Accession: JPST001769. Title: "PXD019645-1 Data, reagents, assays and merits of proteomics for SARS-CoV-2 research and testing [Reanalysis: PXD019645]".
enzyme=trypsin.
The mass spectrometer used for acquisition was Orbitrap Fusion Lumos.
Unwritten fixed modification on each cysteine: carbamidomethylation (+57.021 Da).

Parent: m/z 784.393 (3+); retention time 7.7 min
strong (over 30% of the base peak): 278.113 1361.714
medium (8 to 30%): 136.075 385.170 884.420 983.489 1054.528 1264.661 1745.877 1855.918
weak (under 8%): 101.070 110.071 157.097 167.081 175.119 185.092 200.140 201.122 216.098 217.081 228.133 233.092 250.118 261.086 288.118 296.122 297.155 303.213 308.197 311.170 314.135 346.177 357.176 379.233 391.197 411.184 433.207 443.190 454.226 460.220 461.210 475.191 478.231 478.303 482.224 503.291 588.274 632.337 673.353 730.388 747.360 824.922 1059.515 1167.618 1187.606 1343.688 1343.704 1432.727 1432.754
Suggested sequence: YNLSQPSEAPPLAVHDEAEKR, probability 99%
PTMs: none
Molecular formula: C102H159N29O35
Residues whose order the peaks leave open: Y1-N2, S7-E8, A18-E19
Ion assignments: immonium Q = 101.070 | immonium H = 110.071 | immonium Y = 136.075 | internal PS-CO = 157.097 | internal PS-H2O = 167.081 | y1 = 175.119 | internal PS = 185.092 | internal NL-CO = 200.140 | internal LS = 201.122 | internal SQ = 216.098 | internal SE = 217.081 | internal NL = 228.133 | a2 = 250.118 | b2-NH3 = 261.086 | b2 = 278.113 | internal SEA = 288.118 | internal PSE-H2O = 296.122 | y2 = 303.213 | internal PPL = 308.197 | internal PSE = 314.135 | internal APPL = 379.233 | internal PSEA = 385.170 | b3 = 391.197 | b4-H2O = 460.220 | b4 = 478.231 | internal PPLAV = 478.303 | internal PSEAP = 482.224 | y4 = 503.291 | b5-H2O = 588.274 | y5 = 632.337 | y6 = 747.360 | y15^2+ = 824.922 | y7 = 884.420 | y8 = 983.489 | y9 = 1054.528 | y10 = 1167.618 | y11 = 1264.661 | y12-H2O = 1343.704 | y12 = 1361.714 | y13 = 1432.754 | y16 = 1745.877 | y17-H2O = 1855.918